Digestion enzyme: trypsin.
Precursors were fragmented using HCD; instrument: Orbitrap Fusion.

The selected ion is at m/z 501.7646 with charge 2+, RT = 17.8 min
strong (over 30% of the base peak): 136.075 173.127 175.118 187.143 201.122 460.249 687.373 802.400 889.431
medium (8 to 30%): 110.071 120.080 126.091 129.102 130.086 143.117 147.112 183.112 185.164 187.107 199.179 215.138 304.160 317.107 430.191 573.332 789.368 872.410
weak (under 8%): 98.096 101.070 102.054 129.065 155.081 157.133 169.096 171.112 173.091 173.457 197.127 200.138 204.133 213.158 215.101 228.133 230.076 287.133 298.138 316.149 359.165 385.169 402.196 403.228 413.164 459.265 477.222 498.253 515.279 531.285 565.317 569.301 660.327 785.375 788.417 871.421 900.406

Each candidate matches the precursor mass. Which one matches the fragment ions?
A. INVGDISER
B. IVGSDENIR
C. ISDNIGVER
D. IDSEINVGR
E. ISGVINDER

C (ISDNIGVER). b and y ion matches: 4 for A, 4 for B, 11 for C, 4 for D and 5 for E.

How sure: 0.99
Fragment matches: 102.054 = immonium E | 143.117 = internal IG-CO | 171.112 = internal IG | 173.127 = a2 | 175.118 = y1 | 183.112 = b2-H2O | 200.138 = internal NI-CO | 201.122 = b2 | 228.133 = internal NI | 230.076 = internal DN | 287.133 = y2-NH3 | 298.138 = b3-H2O | 304.160 = y2 | 316.149 = b3 | 317.107 = internal SDN | 402.196 = a4 | 403.228 = y3 | 413.164 = b4-NH3 | 430.191 = b4 | 460.249 = y4 | 573.332 = y5 | 687.373 = y6 | 785.375 = y7-NH3 | 802.400 = y7 | 871.421 = y8-H2O | 872.410 = y8-NH3 | 889.431 = y8